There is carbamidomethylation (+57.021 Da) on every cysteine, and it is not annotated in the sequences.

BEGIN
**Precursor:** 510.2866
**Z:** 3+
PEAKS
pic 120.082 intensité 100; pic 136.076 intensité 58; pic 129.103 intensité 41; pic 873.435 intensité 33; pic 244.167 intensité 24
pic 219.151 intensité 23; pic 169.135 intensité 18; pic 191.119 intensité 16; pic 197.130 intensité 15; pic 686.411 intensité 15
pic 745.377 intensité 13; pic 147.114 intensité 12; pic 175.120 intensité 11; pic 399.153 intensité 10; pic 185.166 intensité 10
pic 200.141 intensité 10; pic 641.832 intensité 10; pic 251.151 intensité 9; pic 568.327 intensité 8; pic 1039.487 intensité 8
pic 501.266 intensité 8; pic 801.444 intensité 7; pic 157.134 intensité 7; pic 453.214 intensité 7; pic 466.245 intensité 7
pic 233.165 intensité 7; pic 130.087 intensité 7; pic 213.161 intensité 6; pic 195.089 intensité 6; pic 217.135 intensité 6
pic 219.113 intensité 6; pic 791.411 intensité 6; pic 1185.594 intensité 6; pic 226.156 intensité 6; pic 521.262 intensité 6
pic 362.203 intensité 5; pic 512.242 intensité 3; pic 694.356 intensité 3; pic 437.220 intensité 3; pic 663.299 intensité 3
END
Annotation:
- 120.082: F immonium
- 129.103: y1-H2O
- 130.087: y1-NH3
- 147.114: y1
- 200.141: y2-H2O
- 217.135: a2
- 362.203: y4
- 437.220: y9++
- 501.266: y10++
- 663.299: y7
- 873.435: y9
First choice: FPVIAKPLDADGSAK - 90%
PTMs: none
Formula: C70H113N17O21
Explained intensity: 41%
Protein: Inositol-tetrakisphosphate 1-kinase 1 (ITPK1, Q9SBA5)
Position in protein: 140-154
Species: Arabidopsis thaliana
Measured neutral mass: 1527.838 Da
Residues whose order the peaks leave open: F1-A5, P7-L8, D9-D11, G12-A14

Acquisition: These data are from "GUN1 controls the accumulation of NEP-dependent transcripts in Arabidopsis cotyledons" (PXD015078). Species sampled: Arabidopsis thaliana. The sample: strain: Col-0; genotype: wild type; material: seedlings (cotyledons); treatment: lincomycin; time: 6 days after sowing; extract: soluble protein fraction. Cleaved with trypsin. For these measurements the instrument was Q Exactive.